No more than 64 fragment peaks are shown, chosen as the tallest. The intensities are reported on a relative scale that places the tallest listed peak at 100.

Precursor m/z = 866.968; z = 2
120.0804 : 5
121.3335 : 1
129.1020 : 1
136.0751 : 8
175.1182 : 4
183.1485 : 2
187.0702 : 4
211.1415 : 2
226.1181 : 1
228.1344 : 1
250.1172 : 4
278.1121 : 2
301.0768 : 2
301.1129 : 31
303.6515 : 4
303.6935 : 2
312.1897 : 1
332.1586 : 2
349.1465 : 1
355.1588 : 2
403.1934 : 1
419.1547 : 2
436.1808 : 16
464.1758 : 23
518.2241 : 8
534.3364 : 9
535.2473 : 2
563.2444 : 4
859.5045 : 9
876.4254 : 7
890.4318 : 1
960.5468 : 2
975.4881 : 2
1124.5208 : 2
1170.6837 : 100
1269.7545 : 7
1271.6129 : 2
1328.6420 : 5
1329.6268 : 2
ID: DANYVPLTPIDFLVR, 99%
Modifications: none
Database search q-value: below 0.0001
Measured neutral mass: 1731.921 Da
Peak labels: 175.1182 [y1], 534.3364 [y4], 859.5045 [y7], 960.5468 [y8], 1170.6837 [y10], 1269.7545 [y11], 187.0702 [b2], 301.1129 [b3], 464.1758 [b4], 563.2444 [b5], 1328.6420 [b12-H2O], 1329.6268 [b12-NH3], 436.1808 [a4], 535.2473 [a5], 183.1485 [int PL-CO], 211.1415 [int PL], 250.1172 [int NY-CO], 278.1121 [int NY], 312.1897 [int PLT], 349.1465 [int ANY], 120.0804 [imm. F], 136.0751 [imm. Y]

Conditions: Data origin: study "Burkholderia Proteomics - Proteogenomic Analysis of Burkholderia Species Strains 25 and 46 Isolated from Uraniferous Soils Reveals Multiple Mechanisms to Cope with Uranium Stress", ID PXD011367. Species sampled: Burkholderia sp. H5.7(2011). Conditions of this sample: strain: SRS-46; genome: SAMN08567954; material: cells; treatment: uranyl nitrate; dose: 1000 µM uranium; time: 1 day; medium: 4 M medium with 0.04% yeast extract. Digestion protease: trypsin. Instrument: Q Exactive.